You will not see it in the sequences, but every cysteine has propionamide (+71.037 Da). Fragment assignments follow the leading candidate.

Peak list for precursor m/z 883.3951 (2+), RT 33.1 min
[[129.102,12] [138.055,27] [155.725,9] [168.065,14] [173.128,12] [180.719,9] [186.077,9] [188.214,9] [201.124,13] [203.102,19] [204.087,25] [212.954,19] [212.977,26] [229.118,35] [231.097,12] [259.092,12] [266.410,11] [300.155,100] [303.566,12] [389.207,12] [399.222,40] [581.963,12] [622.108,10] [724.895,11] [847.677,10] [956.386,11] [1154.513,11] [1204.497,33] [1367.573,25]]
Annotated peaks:
- b3+, 300.155
- b4+, 399.222
- b2+, 229.118
- y10+, 1204.497
- y11+, 1367.573
- a2+, 201.124
Candidate peptides:
* (fo)-TVAVYSEQDTGQM(ox)HR 40%

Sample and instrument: The specimen is from Bos taurus. Conditions of this sample: strain: German Holstein; material: kidney cortex and medulla; medium: total mixed ration, 15% crude protein. The protein sample was treated with trypsin for digestion. Recorded on Q Exactive HF.